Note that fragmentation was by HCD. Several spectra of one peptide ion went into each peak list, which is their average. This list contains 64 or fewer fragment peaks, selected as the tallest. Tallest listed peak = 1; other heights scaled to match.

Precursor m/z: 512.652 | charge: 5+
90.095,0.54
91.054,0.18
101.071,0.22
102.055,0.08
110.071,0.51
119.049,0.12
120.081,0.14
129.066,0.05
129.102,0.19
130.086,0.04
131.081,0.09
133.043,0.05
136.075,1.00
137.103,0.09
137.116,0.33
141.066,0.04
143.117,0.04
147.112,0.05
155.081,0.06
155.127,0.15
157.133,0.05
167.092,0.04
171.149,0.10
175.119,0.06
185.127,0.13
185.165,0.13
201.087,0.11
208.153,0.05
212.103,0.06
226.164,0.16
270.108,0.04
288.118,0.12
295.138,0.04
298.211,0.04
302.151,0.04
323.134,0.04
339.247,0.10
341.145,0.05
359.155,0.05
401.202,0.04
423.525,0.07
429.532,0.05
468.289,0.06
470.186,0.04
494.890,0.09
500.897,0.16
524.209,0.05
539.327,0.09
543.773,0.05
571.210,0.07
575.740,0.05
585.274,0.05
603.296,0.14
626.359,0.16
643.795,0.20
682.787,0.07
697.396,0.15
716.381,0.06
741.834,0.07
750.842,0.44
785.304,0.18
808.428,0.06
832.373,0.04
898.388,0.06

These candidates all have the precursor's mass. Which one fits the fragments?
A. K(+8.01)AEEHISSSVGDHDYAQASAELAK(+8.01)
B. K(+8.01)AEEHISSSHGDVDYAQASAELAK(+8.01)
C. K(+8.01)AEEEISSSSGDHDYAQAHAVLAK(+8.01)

The answer is B. Matched b and y ions per candidate: 14 for A, 16 for B and 4 for C.

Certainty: 0.99
Peak assignments:
101.071,imm. Q
102.055,imm. E
110.071,imm. H
136.075,imm. Y
137.116,y1-H2O
155.127,y1
157.133,internal-LA-CO
185.127,internal-LA
201.087,internal-AE
208.153,b2
226.164,y2
270.108,internal-SAE-H2O
288.118,internal-SAE
302.151,b5 2+
339.247,y3
359.155,internal-ASAE
401.202,internal-SAEL
429.532,b12 3+
468.289,y4
500.897,b14 3+
539.327,y5
603.296,b5
626.359,y6
643.795,b12 2+
697.396,y7
716.381,b6
741.834,b14-H2O 2+
750.842,b14 2+
808.428,y8-NH3
832.373,b15 2+